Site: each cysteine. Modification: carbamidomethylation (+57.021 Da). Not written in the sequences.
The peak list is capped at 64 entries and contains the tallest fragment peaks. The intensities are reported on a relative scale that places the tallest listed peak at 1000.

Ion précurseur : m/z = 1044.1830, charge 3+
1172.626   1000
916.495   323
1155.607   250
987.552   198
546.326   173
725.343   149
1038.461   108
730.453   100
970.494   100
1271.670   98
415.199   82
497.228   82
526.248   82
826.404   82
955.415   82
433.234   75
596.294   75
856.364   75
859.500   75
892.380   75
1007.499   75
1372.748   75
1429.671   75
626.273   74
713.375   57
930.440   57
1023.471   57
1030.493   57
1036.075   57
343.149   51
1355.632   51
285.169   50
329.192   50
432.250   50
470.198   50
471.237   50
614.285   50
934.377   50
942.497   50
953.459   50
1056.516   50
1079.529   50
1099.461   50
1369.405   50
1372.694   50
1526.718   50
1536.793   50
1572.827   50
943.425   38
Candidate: VTVDQAEETTVGQAEEATVGQAGEAILSQAK [90%]
Modifications: none
Molecular formula: C130H216N36O53
Calculated mass: 3129.5313 Da
Precursor mass error: -1.3 ppm
Share of listed intensity explained: 59%
Bond coverage: 10 of 30
Taxon: Mus musculus
Order not fixed by the main ion series: V1-A14, E16-A17, T18-V19, G20-Q21, A25-I26, S28-K31
Assigned peaks:
433.23 → y4
546.33 → y5
730.45 → y7
859.50 → y8
916.50 → y9
987.55 → y10
1172.63 → y12
1372.75 → y14
1572.83 → y16
1429.67 → b14
1155.61 → y12-NH3
713.38 → y15-H2O++
970.49 → y20-H2O++
526.25 → b5-NH3
596.29 → b6-H2O
725.34 → b7-H2O

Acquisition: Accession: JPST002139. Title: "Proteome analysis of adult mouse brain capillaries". The sample was obtained from Mus musculus. Sample details: time: adult. Proteins were subjected to digestion with trypsin. MS instrument: TripleTOF 5600.